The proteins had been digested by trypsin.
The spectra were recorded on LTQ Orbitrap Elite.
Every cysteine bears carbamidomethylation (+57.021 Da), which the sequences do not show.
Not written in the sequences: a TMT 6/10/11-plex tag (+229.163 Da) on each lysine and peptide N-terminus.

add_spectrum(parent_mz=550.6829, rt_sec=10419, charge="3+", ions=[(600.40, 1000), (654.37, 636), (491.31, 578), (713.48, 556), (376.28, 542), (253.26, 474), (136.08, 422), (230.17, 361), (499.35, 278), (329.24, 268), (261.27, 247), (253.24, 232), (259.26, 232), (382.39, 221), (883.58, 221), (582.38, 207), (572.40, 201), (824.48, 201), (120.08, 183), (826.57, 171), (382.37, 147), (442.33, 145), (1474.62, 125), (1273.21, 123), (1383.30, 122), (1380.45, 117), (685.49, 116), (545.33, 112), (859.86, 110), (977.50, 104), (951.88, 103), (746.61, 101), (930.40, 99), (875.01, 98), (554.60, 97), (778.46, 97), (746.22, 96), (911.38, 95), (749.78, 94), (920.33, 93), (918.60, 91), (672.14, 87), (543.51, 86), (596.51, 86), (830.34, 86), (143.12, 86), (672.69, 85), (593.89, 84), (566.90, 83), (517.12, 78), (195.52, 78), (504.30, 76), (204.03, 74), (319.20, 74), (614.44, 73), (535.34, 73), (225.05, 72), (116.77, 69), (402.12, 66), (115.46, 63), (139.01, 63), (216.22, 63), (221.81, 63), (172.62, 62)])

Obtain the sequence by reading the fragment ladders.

The 3+ precursor ion, m/z 550.6829, has neutral mass 1649.027 Da.

y-ion ladder, read starting at the C-terminus, from H2O plus a proton (19.018):
y1 376.28: +357.26 = K(+229.16)
y2 491.31: +115.03 = D
y3 654.37: +163.06 = Y
y5 824.48: +170.11 = possibly A + V, or G + L/I (order not shown)
MH+ - last y ion: 825.55 = a gap of unknown composition

Series: b; read from: N-terminus; start: a proton (1.007):
b1 329.24: +328.23 = V with the terminal +229.16
b2 442.33: +113.09 = L/I
b3 499.35: +57.02 = G
b4 600.40: +101.05 = T
b5 713.48: +113.08 = L/I
b6 826.57: +113.09 = L/I
b7 883.58: +57.01 = G

Joining the ladders at b 883.58 and y 654.37: 113.09 = L/I

The spectrum is assigned to VIGTLLGIYDK, calculated mass 1649.017 Da. Note that the steps do not separate L from I.

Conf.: 0.99
Matched peaks: 376.28 [y1 +K]; 491.31 [y2 +D]; 654.37 [y3 +Y]; 824.48 [y5 +GI]; 329.24 [b1 +V]; 442.33 [b2 +I]; 499.35 [b3 +G]; 600.40 [b4 +T]; 713.48 [b5 +L]; 826.57 [b6 +L]; 883.58 [b7 +G]; 582.38 [b4-H2O]; 572.40 [a4]; 685.49 [a5]; 136.08 [immonium Y]; 230.17 [intact tag]